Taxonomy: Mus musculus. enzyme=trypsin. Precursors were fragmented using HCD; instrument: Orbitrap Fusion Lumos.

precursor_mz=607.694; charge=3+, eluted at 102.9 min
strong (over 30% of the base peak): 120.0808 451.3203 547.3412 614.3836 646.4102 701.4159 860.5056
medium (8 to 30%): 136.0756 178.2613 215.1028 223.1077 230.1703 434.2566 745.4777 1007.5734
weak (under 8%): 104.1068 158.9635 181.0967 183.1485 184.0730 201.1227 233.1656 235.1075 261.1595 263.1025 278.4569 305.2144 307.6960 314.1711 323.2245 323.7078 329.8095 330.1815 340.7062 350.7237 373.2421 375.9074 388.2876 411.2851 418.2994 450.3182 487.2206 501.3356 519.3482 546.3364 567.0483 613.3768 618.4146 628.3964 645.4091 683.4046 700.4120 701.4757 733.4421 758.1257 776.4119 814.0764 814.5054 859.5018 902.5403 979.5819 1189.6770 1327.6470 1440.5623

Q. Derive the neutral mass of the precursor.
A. 1820.060 Da. Working: subtract the proton mass 1.00728 from the m/z, then multiply by 3.

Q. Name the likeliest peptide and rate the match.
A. [TMTpro]-ELVVDFLSYK[TMTpro]
Certainty: 99%

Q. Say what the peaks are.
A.
451.3203: y1
614.3836: y2
307.6960: y2²⁺
701.4159: y3
814.5054: y4
434.2566: b1
547.3412: b2
646.4102: b3
745.4777: b4
860.5056: b5
1007.5734: b6
683.4046: y3-H2O
628.3964: b3-H2O
1189.6770: b8-H2O
519.3482: a2
618.4146: a3
979.5819: a6
201.1227: int LS
215.1028: int VD
233.1656: int FL-CO
235.1075: int DF-CO
261.1595: int FL
263.1025: int DF
314.1711: int VVD
120.0808: immonium F
136.0756: immonium Y
305.2144: whole tag

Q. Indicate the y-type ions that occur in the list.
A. y1, y2, y3 and y4.

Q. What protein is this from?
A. Bcl-2-like protein 1 (Bcl2l1, Q64373), residues 7 to 16.

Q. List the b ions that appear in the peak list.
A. b1, b2, b3, b4, b5 and b6.